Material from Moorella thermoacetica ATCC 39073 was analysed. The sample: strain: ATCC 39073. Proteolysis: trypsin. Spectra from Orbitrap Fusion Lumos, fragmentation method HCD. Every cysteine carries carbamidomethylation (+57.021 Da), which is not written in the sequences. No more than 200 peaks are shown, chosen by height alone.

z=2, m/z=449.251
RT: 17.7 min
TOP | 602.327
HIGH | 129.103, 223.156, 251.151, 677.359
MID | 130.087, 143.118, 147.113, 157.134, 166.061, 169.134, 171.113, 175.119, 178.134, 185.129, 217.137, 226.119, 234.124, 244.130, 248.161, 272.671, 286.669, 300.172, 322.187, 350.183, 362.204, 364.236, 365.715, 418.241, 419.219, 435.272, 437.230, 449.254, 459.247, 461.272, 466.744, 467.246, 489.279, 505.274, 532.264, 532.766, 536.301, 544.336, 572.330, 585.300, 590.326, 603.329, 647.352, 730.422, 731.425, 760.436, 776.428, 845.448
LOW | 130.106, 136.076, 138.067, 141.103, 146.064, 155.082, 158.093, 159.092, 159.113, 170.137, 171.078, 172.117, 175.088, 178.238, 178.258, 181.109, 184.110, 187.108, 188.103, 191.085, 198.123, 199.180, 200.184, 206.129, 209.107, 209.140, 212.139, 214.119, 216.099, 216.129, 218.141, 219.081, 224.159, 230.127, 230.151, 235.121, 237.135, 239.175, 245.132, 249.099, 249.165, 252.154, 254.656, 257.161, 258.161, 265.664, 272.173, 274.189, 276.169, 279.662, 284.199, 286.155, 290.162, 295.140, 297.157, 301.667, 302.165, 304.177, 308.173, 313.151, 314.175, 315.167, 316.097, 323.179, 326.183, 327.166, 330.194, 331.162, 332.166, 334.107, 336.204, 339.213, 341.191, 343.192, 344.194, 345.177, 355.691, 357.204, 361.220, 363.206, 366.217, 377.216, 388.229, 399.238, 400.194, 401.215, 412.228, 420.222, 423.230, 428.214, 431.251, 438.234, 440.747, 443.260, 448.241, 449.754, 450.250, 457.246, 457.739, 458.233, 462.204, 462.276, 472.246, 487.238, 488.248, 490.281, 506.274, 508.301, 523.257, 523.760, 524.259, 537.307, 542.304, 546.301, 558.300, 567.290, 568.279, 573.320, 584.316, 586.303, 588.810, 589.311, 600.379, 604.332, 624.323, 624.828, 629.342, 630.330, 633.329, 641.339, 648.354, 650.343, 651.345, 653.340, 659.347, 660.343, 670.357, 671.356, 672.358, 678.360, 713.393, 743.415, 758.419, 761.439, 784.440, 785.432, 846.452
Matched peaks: 129.103 y1-H2O | 130.087 y1-NH3 | 130.106 y1-H2O M+1 | 147.113 y1 | 159.092 imm. W | 223.156 a2 | 224.159 a2 M+1 | 230.151 y2-H2O | 248.161 y2 | 249.165 y2 M+1 | 251.151 b2 | 252.154 b2 M+1 | 297.157 internal-VNT-H2O | 315.167 internal-VNT | 344.194 y3-H2O | 345.177 y3-NH3 | 362.204 y3 | 363.206 y3 M+1 | 399.238 internal-LWV | 419.219 b3-H2O | 420.222 b3-H2O M+1 | 437.230 b3 | 438.234 b3 M+1 | 443.260 y4-H2O | 449.254 parent++ | 449.754 parent++ M+1 | 461.272 y4 | 462.276 y4 M+1 | 508.301 a4 | 536.301 b4 | 537.307 b4 M+1 | 629.342 y5-H2O | 630.330 y5-NH3 | 647.352 y5 | 648.354 y5 M+1 | 650.343 b5 | 651.345 b5 M+1 | 743.415 y6-NH3 | 760.436 y6 | 761.439 y6 M+1
Peptide candidates:
1. HLWVNTK	99%
Bond coverage: 6 of 6
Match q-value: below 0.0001
Residues the ladder does not order: none
Likely also present: VAIMSDKPQTTR [z=3] - 171.113 b2 | 175.119 y1 | 276.169 y2 | 284.199 b3 | 377.216 y3 | 505.274 y4 | 602.327 y5 | 730.422 y6 | 845.448 y7